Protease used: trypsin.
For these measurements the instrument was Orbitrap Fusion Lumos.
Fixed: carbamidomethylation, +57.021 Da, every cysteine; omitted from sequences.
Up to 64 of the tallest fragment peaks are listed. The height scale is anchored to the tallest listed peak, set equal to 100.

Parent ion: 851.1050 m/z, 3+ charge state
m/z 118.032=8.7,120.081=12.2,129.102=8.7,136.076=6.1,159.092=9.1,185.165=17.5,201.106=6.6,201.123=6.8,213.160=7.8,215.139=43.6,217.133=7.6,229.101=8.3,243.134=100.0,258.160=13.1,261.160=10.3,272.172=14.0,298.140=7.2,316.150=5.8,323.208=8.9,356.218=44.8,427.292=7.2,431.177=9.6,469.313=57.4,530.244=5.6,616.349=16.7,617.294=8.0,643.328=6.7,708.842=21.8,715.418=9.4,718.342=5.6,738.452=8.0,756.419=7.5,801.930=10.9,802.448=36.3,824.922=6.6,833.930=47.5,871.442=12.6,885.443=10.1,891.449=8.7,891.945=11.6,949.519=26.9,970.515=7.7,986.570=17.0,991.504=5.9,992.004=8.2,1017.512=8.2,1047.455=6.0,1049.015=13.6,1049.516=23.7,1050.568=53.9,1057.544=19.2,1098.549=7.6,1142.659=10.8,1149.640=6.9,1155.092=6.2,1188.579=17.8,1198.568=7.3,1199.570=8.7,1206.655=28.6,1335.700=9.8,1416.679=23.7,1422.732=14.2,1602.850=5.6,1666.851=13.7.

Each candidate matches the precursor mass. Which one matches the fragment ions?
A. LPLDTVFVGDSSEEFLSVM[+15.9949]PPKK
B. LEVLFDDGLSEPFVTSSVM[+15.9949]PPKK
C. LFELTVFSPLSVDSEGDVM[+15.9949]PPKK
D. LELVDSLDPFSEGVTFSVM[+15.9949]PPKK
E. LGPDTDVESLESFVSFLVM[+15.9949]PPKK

D (LELVDSLDPFSEGVTFSVM[+15.9949]PPKK). Matching the b and y ions to the spectrum gives 5 for A, 7 for B, 4 for C, 19 for D and 3 for E.

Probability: 99%
Matched peaks: y4 = 469.31, y5 = 616.35, y6 = 715.42, y7 = 802.45, y8 = 949.52, y9 = 1050.57, y10 = 1149.64, y11 = 1206.66, y12 = 1335.70, y13 = 1422.73, y15 = 1666.85, y15^2+ = 833.93, y16^2+ = 891.45, y18^2+ = 991.50, y19^2+ = 1049.02, y20^2+ = 1098.55, y21^2+ = 1155.09, b2 = 243.13, b3 = 356.22, y1-H2O = 129.10, y7-CH4SO = 738.45, y9-CH4SO = 986.57, y11-CH4SO = 1142.66, y15-CH4SO = 1602.85, y15-CH4SO^2+ = 801.93, y15-H2O^2+ = 824.92, a2 = 215.14, internal-LV-CO = 185.17, internal-SL = 201.12, internal-LV = 213.16, internal-DSL-H2O = 298.14, internal-DSL = 316.15, internal-PPK = 323.21, internal-DSLD = 431.18, internal-PFSEGV = 617.29, immonium F = 120.08, y16^2+ iso1 = 891.95, y18^2+ iso1 = 992.00, y19^2+ iso1 = 1049.52